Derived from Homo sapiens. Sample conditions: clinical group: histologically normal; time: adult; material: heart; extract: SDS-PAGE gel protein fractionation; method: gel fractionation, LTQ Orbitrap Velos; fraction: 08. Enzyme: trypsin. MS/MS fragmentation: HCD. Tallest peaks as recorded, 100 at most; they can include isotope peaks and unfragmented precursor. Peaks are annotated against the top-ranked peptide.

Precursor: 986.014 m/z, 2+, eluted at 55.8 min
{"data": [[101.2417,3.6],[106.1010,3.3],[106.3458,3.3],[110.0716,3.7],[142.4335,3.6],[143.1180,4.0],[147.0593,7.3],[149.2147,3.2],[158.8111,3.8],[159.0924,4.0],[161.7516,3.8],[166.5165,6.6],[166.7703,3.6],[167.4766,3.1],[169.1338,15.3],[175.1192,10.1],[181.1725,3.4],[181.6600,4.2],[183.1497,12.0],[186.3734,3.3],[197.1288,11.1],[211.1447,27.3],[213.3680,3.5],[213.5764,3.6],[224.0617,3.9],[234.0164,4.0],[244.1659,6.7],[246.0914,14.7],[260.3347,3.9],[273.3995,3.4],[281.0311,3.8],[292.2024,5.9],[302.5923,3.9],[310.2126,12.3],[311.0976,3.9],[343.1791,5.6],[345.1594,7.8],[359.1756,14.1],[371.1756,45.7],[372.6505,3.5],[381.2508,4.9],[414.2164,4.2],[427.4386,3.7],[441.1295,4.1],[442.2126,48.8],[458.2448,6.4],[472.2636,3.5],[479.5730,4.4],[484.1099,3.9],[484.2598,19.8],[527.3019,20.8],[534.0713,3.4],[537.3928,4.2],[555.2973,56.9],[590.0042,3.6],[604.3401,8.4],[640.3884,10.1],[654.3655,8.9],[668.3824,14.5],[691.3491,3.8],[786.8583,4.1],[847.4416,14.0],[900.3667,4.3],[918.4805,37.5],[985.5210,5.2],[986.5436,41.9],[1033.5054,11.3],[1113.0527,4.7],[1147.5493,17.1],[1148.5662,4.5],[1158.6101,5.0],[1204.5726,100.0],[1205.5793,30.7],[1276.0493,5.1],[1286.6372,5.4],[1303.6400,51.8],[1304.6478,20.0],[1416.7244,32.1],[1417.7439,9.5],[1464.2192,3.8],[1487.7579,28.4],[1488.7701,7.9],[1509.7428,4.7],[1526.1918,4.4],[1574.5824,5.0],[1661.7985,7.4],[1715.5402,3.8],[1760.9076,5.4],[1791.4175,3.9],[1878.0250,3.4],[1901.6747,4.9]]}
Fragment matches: 159.0924 (immonium W), 169.1338 (int(PV-CO)), 175.1192 (y1+), 197.1288 (int(PV)), 484.2598 (b4+), 527.3019 (a5+), 555.2973 (b5+), 604.3401 (y5+), 640.3884 (a6+), 668.3824 (b6+), 847.4416 (y7+), 918.4805 (y8+), 1033.5054 (y9+), 1147.5493 (y10+), 1204.5726 (y11+), 1205.5793 (y11+ isotope), 1303.6400 (y12+), 1304.6478 (y12+ isotope), 1416.7244 (y13+), 1487.7579 (y14+), 1488.7701 (y14+ isotope)
Likeliest peptide: (carb)-IPVMALVGNDAGWTQISR, probability 0.99
Molecular formula: C86H139N25O26S
Calculated monoisotopic mass: 1970.0044 Da
Share of listed intensity explained: 51%
Precursor neutral mass: 1970.013 Da